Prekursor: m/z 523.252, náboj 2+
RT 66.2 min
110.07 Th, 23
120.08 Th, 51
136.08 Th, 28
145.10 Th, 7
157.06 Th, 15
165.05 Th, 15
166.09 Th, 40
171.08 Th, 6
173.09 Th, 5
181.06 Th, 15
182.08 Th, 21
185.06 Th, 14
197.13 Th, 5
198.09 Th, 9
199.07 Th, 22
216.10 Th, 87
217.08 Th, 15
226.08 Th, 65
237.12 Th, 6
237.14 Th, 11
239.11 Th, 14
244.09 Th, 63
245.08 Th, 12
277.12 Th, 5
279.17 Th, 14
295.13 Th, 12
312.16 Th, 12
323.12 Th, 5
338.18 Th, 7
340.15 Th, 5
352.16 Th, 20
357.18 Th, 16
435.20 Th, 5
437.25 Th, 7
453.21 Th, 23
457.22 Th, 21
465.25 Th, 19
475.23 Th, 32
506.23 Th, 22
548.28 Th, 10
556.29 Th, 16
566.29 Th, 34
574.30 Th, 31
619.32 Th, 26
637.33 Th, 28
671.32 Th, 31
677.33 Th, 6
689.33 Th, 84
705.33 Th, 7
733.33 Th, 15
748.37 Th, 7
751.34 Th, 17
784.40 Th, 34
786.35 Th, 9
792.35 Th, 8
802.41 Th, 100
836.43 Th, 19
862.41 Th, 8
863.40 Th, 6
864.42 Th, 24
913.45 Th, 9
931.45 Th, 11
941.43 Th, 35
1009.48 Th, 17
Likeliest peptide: NEIDVHTAF
Conf.: confident, 99%
Intensity explained: 62%
Backbone bonds with an ion: 7 of 8
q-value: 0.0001
Protein: Hephaestin (HEPH, Q9BQS7)
Taxon: Homo sapiens
Measured neutral mass: 1044.489 Da
Interpreted peaks: 166.09 y1 | 237.12 y2 | 475.23 y4 | 574.30 y5 | 689.33 y6 | 802.41 y7 | 931.45 y8 | 244.09 b2 | 357.18 b3 | 457.22 y4-H2O | 556.29 y5-H2O | 671.32 y6-H2O | 784.40 y7-H2O | 913.45 y8-H2O | 226.08 b2-H2O | 340.15 b3-NH3 | 792.35 b7-NH3 | 862.41 b8-H2O | 863.40 b8-NH3 | 216.10 a2 | 145.10 int. TA-CO | 173.09 int. TA | 237.14 int. VH | 239.11 int. HT | 338.18 int. VHT | 352.16 int. DVH | 453.21 int. DVHT | 465.25 int. IDVH | 110.07 immonium H | 120.08 immonium F

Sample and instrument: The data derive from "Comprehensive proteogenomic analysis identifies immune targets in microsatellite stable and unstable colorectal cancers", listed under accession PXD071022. Sample organism: Homo sapiens. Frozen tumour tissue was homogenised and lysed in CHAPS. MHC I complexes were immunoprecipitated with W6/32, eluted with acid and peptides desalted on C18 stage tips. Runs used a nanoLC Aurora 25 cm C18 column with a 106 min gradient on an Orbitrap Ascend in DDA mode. The sample: material: primary tumor tissue (sigmoid colon); clinical group: colon adenocarcinoma; extract: HLA class I peptides (W6/32 immunoprecipitation). No protease step here; the peptides were measured undigested. The experiment used Orbitrap Ascend as its mass spectrometer.